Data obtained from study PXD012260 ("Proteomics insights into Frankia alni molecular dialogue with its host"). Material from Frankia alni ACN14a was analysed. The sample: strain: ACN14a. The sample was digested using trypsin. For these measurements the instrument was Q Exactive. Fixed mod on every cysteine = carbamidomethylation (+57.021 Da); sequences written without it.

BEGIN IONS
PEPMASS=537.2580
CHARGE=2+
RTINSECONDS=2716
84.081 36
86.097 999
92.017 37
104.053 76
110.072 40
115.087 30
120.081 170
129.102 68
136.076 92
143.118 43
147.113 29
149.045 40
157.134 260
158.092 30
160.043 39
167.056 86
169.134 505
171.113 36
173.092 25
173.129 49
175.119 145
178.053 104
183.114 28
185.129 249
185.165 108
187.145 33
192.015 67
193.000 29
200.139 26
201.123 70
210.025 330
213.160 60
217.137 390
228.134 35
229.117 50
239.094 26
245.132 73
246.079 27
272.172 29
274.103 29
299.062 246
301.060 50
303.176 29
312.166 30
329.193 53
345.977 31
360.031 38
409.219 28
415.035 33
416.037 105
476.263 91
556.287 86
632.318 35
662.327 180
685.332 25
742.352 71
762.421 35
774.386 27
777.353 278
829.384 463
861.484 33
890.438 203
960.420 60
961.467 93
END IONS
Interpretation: LMSGEFSFR
Confidence in the match: confident
Modifications: none
Intensity explained: 38%
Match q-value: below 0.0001
Protein: HTH gntR-type domain-containing protein (FRAAL6405, Q0RC02)
Protein's organism: Frankia alni
Observed mass: 1072.501 Da
Ions assigned: y1 = 175.12, y3 = 409.22, y4 = 556.29, y5 = 685.33, y6 = 742.35, y7 = 829.38, y8 = 960.42, b2 = 245.13, y1-NH3 = 158.09, a2 = 217.14, int(SGE) = 274.10, immonium L/I = 86.10, immonium M = 104.05, immonium F = 120.08
Apparently also in the isolation window: LALDGEFGPR/2 at m/z 537.78, with b2 = 185.13, y2 = 272.17, y3 = 329.19, y4 = 476.26, y6 = 662.33, y7 = 777.35, y8 = 890.44, y9 = 961.47